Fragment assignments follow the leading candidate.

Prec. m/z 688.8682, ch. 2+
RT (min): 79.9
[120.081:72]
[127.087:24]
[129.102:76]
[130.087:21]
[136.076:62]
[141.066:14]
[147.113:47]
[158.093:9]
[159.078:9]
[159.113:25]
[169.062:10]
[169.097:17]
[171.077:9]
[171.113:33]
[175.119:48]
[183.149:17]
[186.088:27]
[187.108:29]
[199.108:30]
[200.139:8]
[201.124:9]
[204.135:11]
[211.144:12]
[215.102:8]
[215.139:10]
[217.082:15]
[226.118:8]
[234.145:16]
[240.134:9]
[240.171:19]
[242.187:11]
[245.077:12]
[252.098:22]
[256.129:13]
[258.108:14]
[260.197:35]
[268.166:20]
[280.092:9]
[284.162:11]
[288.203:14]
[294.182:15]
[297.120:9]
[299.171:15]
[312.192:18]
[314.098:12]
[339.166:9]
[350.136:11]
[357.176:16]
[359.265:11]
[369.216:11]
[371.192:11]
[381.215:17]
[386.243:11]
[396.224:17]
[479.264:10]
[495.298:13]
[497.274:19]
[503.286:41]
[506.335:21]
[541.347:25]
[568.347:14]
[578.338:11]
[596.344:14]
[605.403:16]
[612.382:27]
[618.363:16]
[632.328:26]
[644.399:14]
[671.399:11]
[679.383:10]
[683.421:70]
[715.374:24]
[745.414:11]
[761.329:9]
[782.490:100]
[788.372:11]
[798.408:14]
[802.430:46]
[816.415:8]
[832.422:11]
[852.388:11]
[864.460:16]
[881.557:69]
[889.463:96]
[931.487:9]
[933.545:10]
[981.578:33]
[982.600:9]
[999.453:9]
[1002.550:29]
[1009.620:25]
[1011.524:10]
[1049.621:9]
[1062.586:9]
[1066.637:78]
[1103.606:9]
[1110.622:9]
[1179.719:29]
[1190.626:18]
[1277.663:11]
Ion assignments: {"y1": 147.113, "y2": 260.197, "y4": 503.286, "y7": 802.430, "y8": 889.463, "y9": 1002.550, "y10": 1103.606, "y11": 1190.626, "y12": 1277.663, "b2": 187.108, "b7": 632.328, "b8": 745.414, "b10": 931.487, "y1-18": 129.102, "y1-17": 130.087, "y2-18": 242.187, "b2-18": 169.097, "b3-18": 256.129, "b4-18": 357.176, "a2": 159.113}
Sequence: VSSTLSGLEGE(cam)LK (confidence 0.85)
PTMs: carbamidomethylation on E11; Molecular formula: C58H101N15O23; Share of listed intensity explained: 27%; Backbone bonds with an ion: 12 of 12; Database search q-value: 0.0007; Observed mass: 1375.722 Da

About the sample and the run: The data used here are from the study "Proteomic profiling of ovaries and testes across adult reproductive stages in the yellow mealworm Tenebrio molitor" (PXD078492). Material from Tenebrio molitor was analysed. Experimental condition: material: ovary; time: 1 days post-eclosion. For digestion, trypsin was used. Spectra from Q Exactive HF, fragmentation method HCD.